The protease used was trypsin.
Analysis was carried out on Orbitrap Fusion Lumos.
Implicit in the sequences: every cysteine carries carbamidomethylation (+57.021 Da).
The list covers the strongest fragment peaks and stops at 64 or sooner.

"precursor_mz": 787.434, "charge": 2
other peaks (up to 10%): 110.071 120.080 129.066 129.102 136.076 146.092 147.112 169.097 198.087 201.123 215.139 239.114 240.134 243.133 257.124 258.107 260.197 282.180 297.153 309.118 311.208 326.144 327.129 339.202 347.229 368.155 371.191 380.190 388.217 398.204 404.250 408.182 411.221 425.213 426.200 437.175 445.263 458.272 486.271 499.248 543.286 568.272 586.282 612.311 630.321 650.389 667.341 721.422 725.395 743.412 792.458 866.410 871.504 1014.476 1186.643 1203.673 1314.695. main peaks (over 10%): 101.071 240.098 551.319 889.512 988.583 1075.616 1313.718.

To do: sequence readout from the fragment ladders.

With m/z 787.434 and charge 2+, the precursor has a neutral mass of 1572.853 Da.

y series read C-terminus first; origin at water plus a proton (19.018):
y1 147.112: +128.094 = K
y2 260.197: +113.085 = L/I
y3 347.229: +87.032 = S
y4 404.250: +57.021 = G
y5 551.319: +147.069 = F
y6 650.389: +99.070 = V
y7 721.422: +71.033 = A
y8 792.458: +71.036 = A
y9 889.512: +97.054 = P
y10 988.583: +99.071 = V
y11 1075.616: +87.033 = S
y12 1203.673: +128.057 = Q
Delta (MH+ - last y): 370.19 = an open gap

The b series goes from the N-terminus, and its starting value is a proton (1.007):
b2 243.133: +242.126 = maybe E + L/I, or K + N; order not shown
b3 371.191: +128.058 = Q
b4 499.248: +128.057 = Q
b5 586.282: +87.034 = S

Combined: [gap 242.126]QQSVPAAVFGSLK. These steps give only the mass of each gap. L is written for L/I.

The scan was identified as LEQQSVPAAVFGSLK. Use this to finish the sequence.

- LE: calculated 242.127, observed 242.126
The whole peptide comes to 1572.851 Da, against 1572.853 measured.

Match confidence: confident, 99%
Identified fragments: 889.512 y9; 551.319 y5; 1075.616 y11; 240.098 int. EQ-H2O; 988.583 y10; 1313.718 y13-H2O; 101.071 Q immonium; 257.124 int. QQ; 215.139 a2; 243.133 b2; 404.250 y4; 371.191 b3; 721.422 y7; 650.389 y6; 339.202 int. VPAA; 240.134 int. PAA; 1203.673 y12; 1186.643 y12-NH3; 871.504 y9-H2O; 792.458 y8; 258.107 int. EQ; 568.272 b5-H2O; 486.271 int. PAAVF; 445.263 y9^2+; 388.217 y8-NH3^2+; 147.112 y1; 499.248 b4; 129.102 y1-H2O; 586.282 b5; 347.229 y3; 169.097 int. PA; 260.197 y2; 120.080 F immonium; 667.341 b6-H2O; 201.123 int. SL